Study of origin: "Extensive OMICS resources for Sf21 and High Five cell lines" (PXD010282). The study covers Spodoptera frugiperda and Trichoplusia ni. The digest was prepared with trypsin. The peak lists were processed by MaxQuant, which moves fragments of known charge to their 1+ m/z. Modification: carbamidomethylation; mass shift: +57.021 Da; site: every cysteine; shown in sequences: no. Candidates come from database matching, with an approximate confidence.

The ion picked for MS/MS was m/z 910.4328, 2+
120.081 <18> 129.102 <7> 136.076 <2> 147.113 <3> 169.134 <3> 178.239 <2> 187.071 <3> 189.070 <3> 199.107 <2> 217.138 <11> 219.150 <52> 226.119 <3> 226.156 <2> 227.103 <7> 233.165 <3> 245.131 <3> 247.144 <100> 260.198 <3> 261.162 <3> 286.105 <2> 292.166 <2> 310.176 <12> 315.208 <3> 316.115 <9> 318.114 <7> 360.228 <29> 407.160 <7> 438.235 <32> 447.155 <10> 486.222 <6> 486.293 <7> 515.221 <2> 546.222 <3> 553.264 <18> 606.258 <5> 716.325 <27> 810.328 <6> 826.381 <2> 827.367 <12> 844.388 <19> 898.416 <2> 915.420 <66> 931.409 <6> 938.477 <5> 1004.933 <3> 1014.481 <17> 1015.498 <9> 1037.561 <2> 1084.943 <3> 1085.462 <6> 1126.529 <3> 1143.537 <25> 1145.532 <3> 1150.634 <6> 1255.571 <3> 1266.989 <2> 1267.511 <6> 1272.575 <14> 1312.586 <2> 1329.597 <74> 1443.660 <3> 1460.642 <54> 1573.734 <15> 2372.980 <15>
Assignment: VFIMGEEVAQYDGAYK
Confidence: 99%
Not ruled out: none
Mass error: +0.7 ppm
Bond coverage: 13 of 15
Protein's organism: Trichoplusia ni
Precursor neutral mass: 1818.851 Da
Peak assignments:
- 247.144: b2
- 1329.597: y12
- 915.420: y8
- 1460.642: y13
- 219.150: a2
- 438.235: y4
- 360.228: b3
- 716.325: y6
- 1143.537: y10
- 844.388: y7
- 553.264: y5
- 120.081: Imm-F
- 1014.481: y9
- 1573.734: y14
- 1272.575: y11
- 310.176: y2
- 217.138: IM-CO internal
- 447.155: MGEE internal
- 316.115: GEE internal
- 318.114: MGE internal
- 407.160: QYD internal
- 129.102: y1-H2O
- 147.113: y1
- 233.165: FI-CO internal
- 245.131: IM internal
- 261.162: FI internal
- 187.071: GE internal
- 189.070: MG internal
- 826.381: y7-H2O
- 292.166: y2-H2O
- 136.076: Imm-Y